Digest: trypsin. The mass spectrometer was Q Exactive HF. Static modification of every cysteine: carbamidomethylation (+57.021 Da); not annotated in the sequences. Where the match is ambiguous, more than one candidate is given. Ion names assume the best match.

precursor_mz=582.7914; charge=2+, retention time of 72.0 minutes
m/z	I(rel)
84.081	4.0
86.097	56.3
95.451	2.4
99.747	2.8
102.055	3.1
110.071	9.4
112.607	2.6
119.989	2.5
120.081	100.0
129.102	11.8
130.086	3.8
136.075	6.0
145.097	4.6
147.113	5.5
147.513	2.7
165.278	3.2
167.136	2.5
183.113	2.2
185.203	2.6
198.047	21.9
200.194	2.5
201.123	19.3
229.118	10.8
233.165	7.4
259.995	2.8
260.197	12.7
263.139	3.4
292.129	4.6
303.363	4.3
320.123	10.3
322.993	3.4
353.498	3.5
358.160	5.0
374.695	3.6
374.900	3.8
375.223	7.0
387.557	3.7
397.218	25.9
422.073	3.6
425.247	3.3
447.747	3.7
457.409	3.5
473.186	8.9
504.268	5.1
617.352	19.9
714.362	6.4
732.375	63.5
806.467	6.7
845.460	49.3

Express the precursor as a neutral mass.
Subtract 1.00728 from the m/z and multiply the result by 2: 1163.568 Da.

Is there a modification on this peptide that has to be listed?
No, there is none to report.

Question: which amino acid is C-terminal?
K = lysine.

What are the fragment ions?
{"y1": 147.113, "y2": 260.197, "y3": 375.223, "y4": 504.268, "y5": 617.352, "y6": 732.375, "y7": 845.460, "b3": 320.123, "y1-H2O": 129.102, "y1-NH3": 130.086, "y6-H2O": 714.362, "a3": 292.129, "int(ID-CO)": 201.123, "int(ID)": 229.118, "int(DIE)": 358.160, "int(DIED)": 473.186, "immonium K-NH3": 84.081, "immonium L/I": 86.097, "immonium E": 102.055, "immonium F": 120.081}

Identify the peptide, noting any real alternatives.
DGFIDIEDLK
Match confidence: very strong
Could also be: none found

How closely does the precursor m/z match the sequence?
Theory gives m/z 582.7928; the error is then -2.4 ppm.